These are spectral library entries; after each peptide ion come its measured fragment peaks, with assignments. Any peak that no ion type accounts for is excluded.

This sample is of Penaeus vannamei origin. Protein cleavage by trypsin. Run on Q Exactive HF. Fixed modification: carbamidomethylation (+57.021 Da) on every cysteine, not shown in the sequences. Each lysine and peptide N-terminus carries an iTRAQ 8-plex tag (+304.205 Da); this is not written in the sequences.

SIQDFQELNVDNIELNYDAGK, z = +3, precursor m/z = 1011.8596
-----
101.071;159 imm Q
136.076;544 imm Y
186.124;174 internal-NV-CO
200.140;169 internal-LN-CO
214.119;278 internal-NV
228.134;471 internal-LN
230.077;319 internal-DN
243.134;191 internal-EL
244.093;173 internal-QD
258.109;328 internal-QE
329.146;286 internal-NVD
343.161;178 internal-DNI
357.177;254 internal-IQD
392.242;385 b(1)
451.315;866 y(1)
505.326;436 b(2)
508.338;923 y(2)
579.375;970 y(3)
633.392;532 b(3)
694.402;775 y(4)
748.414;757 b(4)
857.468;460 y(5)
895.480;687 b(5)
971.511;609 y(6)
1023.540;672 b(6)
1084.599;412 y(7)
1152.584;1000 b(7)
1213.636;525 y(8)
1265.666;488 b(8)
1379.717;355 b(9)
1478.783;186 b(10)
-----
Confidence: 0.99

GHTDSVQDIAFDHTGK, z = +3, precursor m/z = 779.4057
-----
110.071;578 imm H
246.156;270 y(2)-NH3 2+
305.209;446 whole tag
362.229;226 b(1)
364.720;156 y(4)-H2O 2+
373.727;158 y(4) 2+
401.702;141 b(5) 2+
451.314;409 y(1)
499.291;159 b(2)
508.338;422 y(2)
515.259;377 b(7) 2+
572.780;1000 b(8) 2+
609.385;412 y(3)
715.365;180 b(4)
746.445;237 y(4)
773.405;176 p-H2O 3+
861.480;146 y(5)
901.469;117 b(6)
1008.530;169 y(6)
1079.571;154 y(7)
1144.553;284 b(8)
-----
Confidence: 0.99

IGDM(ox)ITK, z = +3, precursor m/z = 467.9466
-----
104.053;110 imm M
305.208;396 whole tag
418.293;352 b(1)
451.314;1000 y(1)
552.362;560 y(2)
562.346;190 a(3)
590.340;599 b(3)
665.447;78 y(3)
673.381;98 b(4)-CH4SO
737.375;259 b(4)
-----
Confidence: 0.98